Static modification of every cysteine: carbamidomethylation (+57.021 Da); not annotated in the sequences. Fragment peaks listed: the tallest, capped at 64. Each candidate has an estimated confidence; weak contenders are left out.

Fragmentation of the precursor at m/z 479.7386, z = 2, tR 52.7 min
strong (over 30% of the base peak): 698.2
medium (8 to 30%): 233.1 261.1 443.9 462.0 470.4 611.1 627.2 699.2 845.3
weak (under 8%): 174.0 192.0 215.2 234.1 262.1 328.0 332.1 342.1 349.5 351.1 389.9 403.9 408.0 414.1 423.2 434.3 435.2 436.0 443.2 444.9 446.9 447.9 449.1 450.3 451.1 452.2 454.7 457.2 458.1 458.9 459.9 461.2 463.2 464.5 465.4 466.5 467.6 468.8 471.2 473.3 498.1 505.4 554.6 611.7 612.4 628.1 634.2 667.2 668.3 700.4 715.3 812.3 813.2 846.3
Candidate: LFAEM[Oxidation]GFK
Confidence: 0.99
Modified residues: oxidation on M5; Elemental formula: C45H67N9O12S; Calculated monoisotopic mass: 957.4630 Da; Mass error: -0.4 ppm; Explained intensity: 62%; From protein: 6-phospho-beta-glucosidase BglA (bglA, Q46829); Residues: 79-86; Species: Escherichia coli; Stretches of unproven order: M5-F7
Ion assignments:
233.1 → a2
261.1 → b2
332.1 → b3
423.2 → y7++
461.2 → b4
470.4 → parent-H2O++
498.1 → y4
627.2 → y5
628.1 → y5 M+1
698.2 → y6
699.2 → y6 M+1
812.3 → b7
813.2 → b7 M+1
845.3 → y7
846.3 → y7 M+1

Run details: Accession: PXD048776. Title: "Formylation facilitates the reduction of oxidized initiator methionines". This one is from Escherichia coli. Experimental condition: method: C18 nanoLC, Orbitrap Fusion Lumos, positive mode, DDA CID. Digestion: trypsin. MS2 fragmentation method: CID. Fragments were measured at unit resolution, so match them within 0.5 m/z.